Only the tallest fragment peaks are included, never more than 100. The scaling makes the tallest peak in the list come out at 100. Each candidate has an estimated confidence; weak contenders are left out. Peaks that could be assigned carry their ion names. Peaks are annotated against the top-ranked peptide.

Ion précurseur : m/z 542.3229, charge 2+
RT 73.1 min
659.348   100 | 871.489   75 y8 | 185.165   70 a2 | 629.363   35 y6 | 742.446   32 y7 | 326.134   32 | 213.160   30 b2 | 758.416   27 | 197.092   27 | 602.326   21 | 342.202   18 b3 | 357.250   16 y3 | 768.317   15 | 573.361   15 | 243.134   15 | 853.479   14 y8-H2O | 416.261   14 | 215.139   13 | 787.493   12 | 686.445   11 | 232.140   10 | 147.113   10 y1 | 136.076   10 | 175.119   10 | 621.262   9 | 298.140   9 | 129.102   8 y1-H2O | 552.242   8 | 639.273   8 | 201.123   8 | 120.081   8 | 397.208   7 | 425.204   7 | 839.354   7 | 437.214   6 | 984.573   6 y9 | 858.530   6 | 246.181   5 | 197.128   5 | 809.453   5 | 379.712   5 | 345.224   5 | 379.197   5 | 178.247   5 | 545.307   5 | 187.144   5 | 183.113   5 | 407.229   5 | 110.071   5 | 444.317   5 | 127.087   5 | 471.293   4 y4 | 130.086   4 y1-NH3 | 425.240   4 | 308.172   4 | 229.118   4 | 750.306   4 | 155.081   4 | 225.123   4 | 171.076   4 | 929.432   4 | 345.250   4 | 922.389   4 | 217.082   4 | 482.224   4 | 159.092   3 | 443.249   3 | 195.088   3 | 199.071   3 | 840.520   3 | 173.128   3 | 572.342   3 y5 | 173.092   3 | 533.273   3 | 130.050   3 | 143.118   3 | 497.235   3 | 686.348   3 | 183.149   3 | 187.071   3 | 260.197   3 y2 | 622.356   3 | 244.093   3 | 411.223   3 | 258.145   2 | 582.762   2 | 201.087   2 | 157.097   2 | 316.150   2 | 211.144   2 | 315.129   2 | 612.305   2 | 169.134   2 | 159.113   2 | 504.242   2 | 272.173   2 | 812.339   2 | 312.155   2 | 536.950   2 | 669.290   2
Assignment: VIELGTNPLK
Conf.: 0.99
Formula: C49H86N12O15
Error: -2.1 ppm
Share of listed intensity explained: 35%
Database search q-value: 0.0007
Source protein: Decorin (DCN, P07585)
Position in protein: 178-187
Peptide ends: one end was not made by the enzyme
Order taken from the database: none

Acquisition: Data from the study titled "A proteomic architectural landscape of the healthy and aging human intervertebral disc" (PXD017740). organism=Homo sapiens. Spatial proteomics of human lumbar intervertebral discs from a young and an aged cadaver, sampling 11 locations (outer and inner annulus fibrosus, nucleus pulposus and transition zone) across three disc levels to build a reference proteome and describe age-related changes. Sample details: material: intervertebral disc; extract: 4M guanidine hydrochloride extract, tryptic peptides; fraction: high pH reversed-phase fraction 2. The digestion used trypsin. Mass spectrometer: Orbitrap Fusion Lumos. Fragmentation method: HCD.